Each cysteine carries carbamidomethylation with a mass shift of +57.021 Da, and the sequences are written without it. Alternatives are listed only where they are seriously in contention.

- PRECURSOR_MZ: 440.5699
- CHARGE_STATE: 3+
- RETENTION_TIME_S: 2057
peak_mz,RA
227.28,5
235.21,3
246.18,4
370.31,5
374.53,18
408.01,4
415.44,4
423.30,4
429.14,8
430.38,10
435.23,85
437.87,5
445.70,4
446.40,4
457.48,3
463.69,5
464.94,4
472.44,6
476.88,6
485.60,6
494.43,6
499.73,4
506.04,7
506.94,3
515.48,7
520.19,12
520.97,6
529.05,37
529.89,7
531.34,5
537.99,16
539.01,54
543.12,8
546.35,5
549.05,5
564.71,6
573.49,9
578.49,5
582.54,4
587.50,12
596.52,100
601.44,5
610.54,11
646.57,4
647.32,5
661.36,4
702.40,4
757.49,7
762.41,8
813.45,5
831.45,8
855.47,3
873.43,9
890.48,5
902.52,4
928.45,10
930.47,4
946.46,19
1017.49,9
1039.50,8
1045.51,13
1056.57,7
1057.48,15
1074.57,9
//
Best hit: KDYRPETPSVK
Reliability: 99%
Could also be: n/a
Mods: none
Chemical formula: C58H94N16O19
Precursor mass error: -0.2 ppm
Share of listed intensity explained: 44%
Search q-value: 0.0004
Species: Pogona vitticeps
Order not shown by the fragments: P5-E6, V10-K11
Fragment annotation: y2 = 246.18; y4 = 430.38; b7++ = 445.70; y8++ = 457.48; b8++ = 494.43; b9-H2O++ = 529.05; y5 = 531.34; b9++ = 537.99; y9++ = 539.01; b4-NH3 = 546.35; b10++ or y10-H2O++ = 587.50; y10++ = 596.52; y7 = 757.49; b7-NH3 = 873.43; b7 = 890.48; b9-NH3 = 1057.48; b9 = 1074.57

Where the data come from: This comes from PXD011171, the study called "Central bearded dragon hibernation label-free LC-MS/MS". The specimen is from Pogona vitticeps. Proteolytic enzyme: trypsin. The data come from Orbitrap Fusion Lumos. Fragment masses are of low resolution, good to about 0.5 m/z.